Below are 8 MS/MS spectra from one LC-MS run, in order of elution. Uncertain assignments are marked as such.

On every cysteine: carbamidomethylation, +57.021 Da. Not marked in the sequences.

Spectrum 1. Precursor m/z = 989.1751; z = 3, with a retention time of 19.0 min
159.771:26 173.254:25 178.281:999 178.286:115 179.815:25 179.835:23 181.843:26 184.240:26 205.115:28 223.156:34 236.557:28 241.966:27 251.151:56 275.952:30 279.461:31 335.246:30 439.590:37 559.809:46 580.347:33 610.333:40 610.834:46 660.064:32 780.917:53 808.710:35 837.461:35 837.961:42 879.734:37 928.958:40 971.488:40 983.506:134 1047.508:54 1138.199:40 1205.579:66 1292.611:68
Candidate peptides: {"LGAVQNRLEHTINNLSASGENLTAAESR": "60%"}
Explained peaks:
159.771 26 unknown
173.254 25 unknown
178.281 999 unknown
178.286 115 unknown
179.815 25 unknown
179.835 23 unknown
181.843 26 unknown
184.240 26 unknown
205.115 28 unknown
223.156 34 unknown
236.557 28 unknown
241.966 27 unknown
251.151 56 unknown
275.952 30 unknown
279.461 31 unknown
335.246 30 unknown
439.590 37 unknown
559.809 46 b10²⁺
580.347 33 unknown
610.333 40 b11²⁺
610.834 46 b11²⁺ isotope
660.064 32 unknown
780.917 53 b14²⁺
808.710 35 unknown
837.461 35 b15²⁺
837.961 42 b15²⁺ isotope
879.734 37 unknown
928.958 40 unknown
971.488 40 unknown
983.506 134 p-NH3³⁺
1047.508 54 y10
1138.199 40 unknown
1205.579 66 y12
1292.611 68 y13

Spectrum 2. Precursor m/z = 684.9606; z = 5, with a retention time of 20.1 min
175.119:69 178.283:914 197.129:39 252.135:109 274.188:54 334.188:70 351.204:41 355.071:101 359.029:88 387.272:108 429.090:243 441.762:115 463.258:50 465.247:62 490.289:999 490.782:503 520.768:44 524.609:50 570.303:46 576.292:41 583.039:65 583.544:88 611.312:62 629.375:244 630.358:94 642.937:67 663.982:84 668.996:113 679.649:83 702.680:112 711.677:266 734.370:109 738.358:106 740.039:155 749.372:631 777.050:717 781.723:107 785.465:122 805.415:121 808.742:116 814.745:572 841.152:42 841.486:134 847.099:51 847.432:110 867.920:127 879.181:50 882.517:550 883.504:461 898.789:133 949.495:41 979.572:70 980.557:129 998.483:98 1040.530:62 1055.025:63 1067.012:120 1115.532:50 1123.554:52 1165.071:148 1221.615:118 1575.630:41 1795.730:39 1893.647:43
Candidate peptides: {"VPHGGGGIIHDVKVFNREDGDELPPGVNQLVR": "90%"}
Mods: none
Explained peaks:
175.119 69 y1
178.283 914 unknown
197.129 39 b2
252.135 109 internal-PPG
274.188 54 y2
334.188 70 b3
351.204 41 internal-PPGV
355.071 101 unknown
359.029 88 unknown
387.272 108 y3
429.090 243 unknown
441.762 115 y8²⁺
463.258 50 b10²⁺
465.247 62 internal-IHDV
490.289 999 y9²⁺
490.782 503 unknown
520.768 44 b11²⁺
524.609 50 unknown
570.303 46 b12²⁺
576.292 41 unknown
583.039 65 unknown
583.544 88 unknown
611.312 62 unknown
629.375 244 y5
630.358 94 unknown
642.937 67 unknown
663.982 84 unknown
668.996 113 unknown
679.649 83 unknown
702.680 112 unknown
711.677 266 unknown
734.370 109 unknown
738.358 106 unknown
740.039 155 unknown
749.372 631 unknown
777.050 717 b22³⁺
781.723 107 unknown
785.465 122 y7
805.415 121 unknown
808.742 116 unknown
814.745 572 b23³⁺
841.152 42 unknown
841.486 134 unknown
847.099 51 b24³⁺
847.432 110 b24³⁺ isotope
867.920 127 unknown
879.181 50 unknown
882.517 550 y8
883.504 461 unknown
898.789 133 unknown
949.495 41 unknown
979.572 70 y9
980.557 129 unknown
998.483 98 unknown
1040.530 62 b11
1055.025 63 unknown
1067.012 120 unknown
1115.532 50 unknown
1123.554 52 unknown
1165.071 148 b22²⁺
1221.615 118 b23²⁺
1575.630 41 unknown
1795.730 39 unknown
1893.647 43 unknown

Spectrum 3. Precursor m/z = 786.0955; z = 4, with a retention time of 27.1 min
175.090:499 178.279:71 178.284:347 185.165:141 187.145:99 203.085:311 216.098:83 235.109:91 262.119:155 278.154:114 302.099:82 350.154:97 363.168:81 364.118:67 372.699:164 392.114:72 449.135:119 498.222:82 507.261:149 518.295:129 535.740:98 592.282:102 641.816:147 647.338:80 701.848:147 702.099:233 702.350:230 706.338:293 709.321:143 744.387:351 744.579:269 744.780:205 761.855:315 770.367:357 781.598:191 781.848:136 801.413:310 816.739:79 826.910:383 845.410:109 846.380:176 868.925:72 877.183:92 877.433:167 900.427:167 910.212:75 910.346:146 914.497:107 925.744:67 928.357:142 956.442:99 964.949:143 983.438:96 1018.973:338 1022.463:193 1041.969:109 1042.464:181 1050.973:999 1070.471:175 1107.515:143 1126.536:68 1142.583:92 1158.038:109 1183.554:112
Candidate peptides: {"AMFNTDM(+15.99)TIGDEM(+15.99)LQEVLSHHSDTQMK": "99%"}
Mods: oxidation on M7 and oxidation on M13
Explained peaks:
175.090 499 a2
178.279 71 unknown
178.284 347 unknown
185.165 141 unknown
187.145 99 unknown
203.085 311 b2
216.098 83 internal-NT
235.109 91 unknown
262.119 155 internal-FN
278.154 114 y2
302.099 82 internal-GDE
350.154 97 b3
363.168 81 internal-FNT
364.118 67 internal-TDM(+15.99)
372.699 164 unknown
392.114 72 internal-DEM(+15.99)
449.135 119 internal-GDEM(+15.99)
498.222 82 unknown
507.261 149 y4
518.295 129 unknown
535.740 98 y9²⁺
592.282 102 y10²⁺
641.816 147 y11²⁺
647.338 80 unknown
701.848 147 unknown
702.099 233 unknown
702.350 230 unknown
706.338 293 y12²⁺
709.321 143 y6
744.387 351 unknown
744.579 269 unknown
744.780 205 unknown
761.855 315 y13-NH3²⁺
770.367 357 y13²⁺
781.598 191 p-H2O⁴⁺
781.848 136 p-NH3⁴⁺
801.413 310 unknown
816.739 79 unknown
826.910 383 y14²⁺
845.410 109 unknown
846.380 176 y7
868.925 72 unknown
877.183 92 unknown
877.433 167 unknown
900.427 167 y15²⁺
910.212 75 unknown
910.346 146 b8-H2O
914.497 107 unknown
925.744 67 unknown
928.357 142 b8
956.442 99 y16-NH3²⁺
964.949 143 y16²⁺
983.438 96 y8
1018.973 338 y18-CH4SO²⁺
1022.463 193 y17²⁺
1041.969 109 y18-H2O²⁺
1042.464 181 y18-NH3²⁺
1050.973 999 y18²⁺
1070.471 175 y9
1107.515 143 y19²⁺
1126.536 68 unknown
1142.583 92 unknown
1158.038 109 y20²⁺
1183.554 112 y10

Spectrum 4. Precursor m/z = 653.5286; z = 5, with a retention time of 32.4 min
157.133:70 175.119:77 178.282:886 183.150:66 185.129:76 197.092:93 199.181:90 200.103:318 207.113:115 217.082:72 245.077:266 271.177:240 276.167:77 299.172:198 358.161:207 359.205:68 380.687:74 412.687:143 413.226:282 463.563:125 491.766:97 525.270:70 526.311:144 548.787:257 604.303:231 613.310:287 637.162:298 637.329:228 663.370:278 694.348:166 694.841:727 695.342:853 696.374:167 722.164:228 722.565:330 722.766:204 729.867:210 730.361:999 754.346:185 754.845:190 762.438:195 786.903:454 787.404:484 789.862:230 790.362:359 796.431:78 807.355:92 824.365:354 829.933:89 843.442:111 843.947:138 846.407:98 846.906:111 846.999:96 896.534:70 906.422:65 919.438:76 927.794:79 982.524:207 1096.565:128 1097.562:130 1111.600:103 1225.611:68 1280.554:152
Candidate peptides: {"EAVNTGTIYNDTNEVLKAYANGYVHLHTR": "90%"}
Mods: none
Explained peaks:
157.133 70 unknown
175.119 77 y1
178.282 886 unknown
183.150 66 unknown
185.129 76 unknown
197.092 93 unknown
199.181 90 unknown
200.103 318 unknown
207.113 115 unknown
217.082 72 unknown
245.077 266 unknown
271.177 240 unknown
276.167 77 y2
299.172 198 unknown
358.161 207 unknown
359.205 68 unknown
380.687 74 unknown
412.687 143 unknown
413.226 282 y3
463.563 125 unknown
491.766 97 y8²⁺
525.270 70 unknown
526.311 144 y4
548.787 257 y9²⁺
604.303 231 unknown
613.310 287 unknown
637.162 298 unknown
637.329 228 unknown
663.370 278 y5
694.348 166 unknown
694.841 727 unknown
695.342 853 unknown
696.374 167 unknown
722.164 228 unknown
722.565 330 unknown
722.766 204 unknown
729.867 210 unknown
730.361 999 unknown
754.346 185 unknown
754.845 190 unknown
762.438 195 y6
786.903 454 unknown
787.404 484 unknown
789.862 230 unknown
790.362 359 unknown
796.431 78 unknown
807.355 92 unknown
824.365 354 unknown
829.933 89 unknown
843.442 111 unknown
843.947 138 unknown
846.407 98 unknown
846.906 111 unknown
846.999 96 unknown
896.534 70 unknown
906.422 65 unknown
919.438 76 unknown
927.794 79 unknown
982.524 207 y8
1096.565 128 y9
1097.562 130 y9 isotope
1111.600 103 unknown
1225.611 68 unknown
1280.554 152 unknown

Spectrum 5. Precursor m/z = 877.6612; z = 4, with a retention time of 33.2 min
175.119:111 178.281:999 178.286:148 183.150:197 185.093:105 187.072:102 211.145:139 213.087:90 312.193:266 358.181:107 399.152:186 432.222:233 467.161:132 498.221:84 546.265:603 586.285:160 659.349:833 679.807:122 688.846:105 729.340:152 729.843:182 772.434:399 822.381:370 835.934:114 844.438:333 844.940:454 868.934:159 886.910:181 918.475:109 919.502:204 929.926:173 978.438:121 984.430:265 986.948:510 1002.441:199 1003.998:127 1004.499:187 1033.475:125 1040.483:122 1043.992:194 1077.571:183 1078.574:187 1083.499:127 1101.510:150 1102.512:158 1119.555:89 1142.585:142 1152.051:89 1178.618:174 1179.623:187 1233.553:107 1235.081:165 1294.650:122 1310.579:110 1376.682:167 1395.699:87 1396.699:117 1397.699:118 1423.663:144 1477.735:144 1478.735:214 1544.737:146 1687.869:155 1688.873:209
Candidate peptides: {"ETGELKEQEVFM(+15.99)GDFPLM(+15.99)TESGTFIINGAER": "60%"}
Explained peaks:
175.119 111 y1
178.281 999 unknown
178.286 148 unknown
183.150 197 unknown
185.093 105 unknown
187.072 102 unknown
211.145 139 unknown
213.087 90 b2-H2O
312.193 266 unknown
358.181 107 internal-PLM(+15.99)
399.152 186 b4-H2O
432.222 233 y4
467.161 132 internal-FM(+15.99)GD
498.221 84 unknown
546.265 603 y5
586.285 160 unknown
659.349 833 y6
679.807 122 unknown
688.846 105 y13-H2O²⁺
729.340 152 unknown
729.843 182 unknown
772.434 399 y7
822.381 370 unknown
835.934 114 unknown
844.438 333 unknown
844.940 454 unknown
868.934 159 unknown
886.910 181 unknown
918.475 109 unknown
919.502 204 y8
929.926 173 unknown
978.438 121 unknown
984.430 265 unknown
986.948 510 unknown
1002.441 199 unknown
1003.998 127 unknown
1004.499 187 unknown
1033.475 125 unknown
1040.483 122 unknown
1043.992 194 unknown
1077.571 183 y10
1078.574 187 y10 isotope
1083.499 127 unknown
1101.510 150 unknown
1102.512 158 unknown
1119.555 89 unknown
1142.585 142 unknown
1152.051 89 unknown
1178.618 174 unknown
1179.623 187 unknown
1233.553 107 unknown
1235.081 165 unknown
1294.650 122 unknown
1310.579 110 unknown
1376.682 167 y13-H2O
1395.699 87 unknown
1396.699 117 unknown
1397.699 118 unknown
1423.663 144 unknown
1477.735 144 y14-CH4SO
1478.735 214 y14-CH4SO isotope
1544.737 146 unknown
1687.869 155 y16-CH4SO
1688.873 209 y16-CH4SO isotope

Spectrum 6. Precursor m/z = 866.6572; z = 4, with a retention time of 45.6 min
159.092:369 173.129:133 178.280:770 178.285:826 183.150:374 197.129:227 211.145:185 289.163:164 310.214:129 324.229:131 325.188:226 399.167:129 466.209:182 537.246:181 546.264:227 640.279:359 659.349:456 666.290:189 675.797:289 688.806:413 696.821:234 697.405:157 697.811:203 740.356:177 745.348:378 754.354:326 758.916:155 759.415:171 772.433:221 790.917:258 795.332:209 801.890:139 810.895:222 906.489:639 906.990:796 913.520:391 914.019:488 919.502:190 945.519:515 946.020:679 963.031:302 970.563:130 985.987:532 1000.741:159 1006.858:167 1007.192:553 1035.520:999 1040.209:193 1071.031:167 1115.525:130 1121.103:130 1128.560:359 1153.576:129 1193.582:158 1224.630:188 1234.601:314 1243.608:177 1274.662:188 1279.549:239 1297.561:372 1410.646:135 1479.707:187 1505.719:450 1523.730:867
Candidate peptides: {"ETGEVKDQEVFM(+15.99)GDFPIMTDTGTFIINGAER": "30%", "ETGEVKDQEVFMGDFPIM(+15.99)TDTGTFIINGAER": "30%"}
The fragments leave the site open.
Explained peaks for the leading candidate:
159.092 369 unknown
173.129 133 unknown
178.280 770 unknown
178.285 826 unknown
183.150 374 unknown
197.129 227 unknown
211.145 185 unknown
289.163 164 unknown
310.214 129 unknown
324.229 131 unknown
325.188 226 unknown
399.167 129 unknown
466.209 182 unknown
537.246 181 unknown
546.264 227 y5
640.279 359 unknown
659.349 456 y6
666.290 189 unknown
675.797 289 unknown
688.806 413 unknown
696.821 234 unknown
697.405 157 unknown
697.811 203 unknown
740.356 177 unknown
745.348 378 unknown
754.354 326 unknown
758.916 155 unknown
759.415 171 unknown
772.433 221 y7
790.917 258 unknown
795.332 209 unknown
801.890 139 unknown
810.895 222 unknown
906.489 639 unknown
906.990 796 unknown
913.520 391 unknown
914.019 488 unknown
919.502 190 y8
945.519 515 unknown
946.020 679 unknown
963.031 302 unknown
970.563 130 unknown
985.987 532 unknown
1000.741 159 unknown
1006.858 167 unknown
1007.192 553 unknown
1035.520 999 unknown
1040.209 193 unknown
1071.031 167 unknown
1115.525 130 b10
1121.103 130 unknown
1128.560 359 unknown
1153.576 129 unknown
1193.582 158 unknown
1224.630 188 unknown
1234.601 314 unknown
1243.608 177 unknown
1274.662 188 unknown
1279.549 239 unknown
1297.561 372 unknown
1410.646 135 y25²⁺
1479.707 187 unknown
1505.719 450 unknown
1523.730 867 unknown

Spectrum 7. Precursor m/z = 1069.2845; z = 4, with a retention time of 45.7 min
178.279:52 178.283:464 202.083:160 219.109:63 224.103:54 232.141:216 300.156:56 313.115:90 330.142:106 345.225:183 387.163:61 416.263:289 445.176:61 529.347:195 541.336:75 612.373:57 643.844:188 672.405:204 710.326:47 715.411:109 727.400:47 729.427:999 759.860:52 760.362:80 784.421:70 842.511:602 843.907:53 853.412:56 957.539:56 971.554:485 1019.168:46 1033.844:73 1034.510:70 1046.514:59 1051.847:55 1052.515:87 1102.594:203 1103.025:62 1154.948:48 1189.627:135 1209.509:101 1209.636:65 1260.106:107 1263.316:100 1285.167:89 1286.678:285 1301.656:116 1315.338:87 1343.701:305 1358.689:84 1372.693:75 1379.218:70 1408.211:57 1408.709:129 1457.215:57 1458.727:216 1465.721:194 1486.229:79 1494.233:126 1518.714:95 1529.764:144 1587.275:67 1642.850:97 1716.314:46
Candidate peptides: {"SNQGTCYNQRPIVSVGDEVVKGEILADGPSMEKGELALGR": "90%"}
Mods: only the fixed ones
Explained peaks:
178.279 52 unknown
178.283 464 unknown
202.083 160 b2
219.109 63 unknown
224.103 54 unknown
232.141 216 y2
300.156 56 internal-GEI
313.115 90 b3-NH3
330.142 106 b3
345.225 183 y3
387.163 61 b4
416.263 289 y4
445.176 61 internal-PSME
529.347 195 y5
541.336 75 unknown
612.373 57 unknown
643.844 188 unknown
672.405 204 unknown
710.326 47 b12²⁺
715.411 109 y7
727.400 47 unknown
729.427 999 unknown
759.860 52 b13²⁺
760.362 80 b13²⁺ isotope
784.421 70 unknown
842.511 602 unknown
843.907 53 b15-H2O²⁺
853.412 56 unknown
957.539 56 unknown
971.554 485 unknown
1019.168 46 unknown
1033.844 73 unknown
1034.510 70 unknown
1046.514 59 unknown
1051.847 55 unknown
1052.515 87 unknown
1102.594 203 unknown
1103.025 62 unknown
1154.948 48 unknown
1189.627 135 unknown
1209.509 101 b10
1209.636 65 y34³⁺
1260.106 107 unknown
1263.316 100 unknown
1285.167 89 unknown
1286.678 285 unknown
1301.656 116 unknown
1315.338 87 unknown
1343.701 305 unknown
1358.689 84 unknown
1372.693 75 b25²⁺
1379.218 70 unknown
1408.211 57 b26²⁺
1408.709 129 b26²⁺ isotope
1457.215 57 b27-NH3²⁺
1458.727 216 unknown
1465.721 194 b27²⁺
1486.229 79 unknown
1494.233 126 b28²⁺
1518.714 95 b13
1529.764 144 unknown
1587.275 67 unknown
1642.850 97 unknown
1716.314 46 b32²⁺

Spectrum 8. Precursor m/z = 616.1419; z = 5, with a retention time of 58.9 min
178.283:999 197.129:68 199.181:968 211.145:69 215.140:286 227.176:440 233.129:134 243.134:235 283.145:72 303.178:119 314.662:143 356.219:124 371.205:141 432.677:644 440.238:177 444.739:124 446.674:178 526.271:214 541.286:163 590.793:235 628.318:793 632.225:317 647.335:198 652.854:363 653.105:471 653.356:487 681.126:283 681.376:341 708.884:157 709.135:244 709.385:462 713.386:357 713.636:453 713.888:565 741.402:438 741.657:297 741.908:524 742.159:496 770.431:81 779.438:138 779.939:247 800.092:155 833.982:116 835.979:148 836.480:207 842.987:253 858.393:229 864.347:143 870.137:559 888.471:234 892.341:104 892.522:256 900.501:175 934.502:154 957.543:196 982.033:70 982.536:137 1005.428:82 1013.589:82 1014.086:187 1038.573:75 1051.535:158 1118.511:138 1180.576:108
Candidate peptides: {"IIELPIKSSFREGLTVLEYFISTHGAR": "99%"}
Mods: none
Explained peaks:
178.283 999 unknown
197.129 68 unknown
199.181 968 a2
211.145 69 unknown
215.140 286 unknown
227.176 440 b2
233.129 134 unknown
243.134 235 unknown
283.145 72 unknown
303.178 119 y3
314.662 143 y6²⁺
356.219 124 b3
371.205 141 y7²⁺
432.677 644 unknown
440.238 177 y4
444.739 124 y8²⁺
446.674 178 unknown
526.271 214 y9²⁺
541.286 163 y5
590.793 235 y10²⁺
628.318 793 y6
632.225 317 unknown
647.335 198 y11²⁺
652.854 363 unknown
653.105 471 unknown
653.356 487 unknown
681.126 283 unknown
681.376 341 unknown
708.884 157 unknown
709.135 244 unknown
709.385 462 unknown
713.386 357 unknown
713.636 453 unknown
713.888 565 unknown
741.402 438 y7
741.657 297 unknown
741.908 524 unknown
742.159 496 unknown
770.431 81 unknown
779.438 138 b20³⁺
779.939 247 unknown
800.092 155 y21³⁺
833.982 116 b15-H2O²⁺
835.979 148 unknown
836.480 207 unknown
842.987 253 b15²⁺
858.393 229 unknown
864.347 143 unknown
870.137 559 y23³⁺
888.471 234 y8
892.341 104 unknown
892.522 256 b16²⁺
900.501 175 unknown
934.502 154 unknown
957.543 196 unknown
982.033 70 unknown
982.536 137 unknown
1005.428 82 unknown
1013.589 82 b18²⁺
1014.086 187 b18²⁺ isotope
1038.573 75 unknown
1051.535 158 y9
1118.511 138 unknown
1180.576 108 y10

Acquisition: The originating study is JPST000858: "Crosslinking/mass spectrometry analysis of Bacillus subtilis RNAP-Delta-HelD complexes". Digestion of the proteins employed trypsin. Instrument | Orbitrap Fusion Lumos.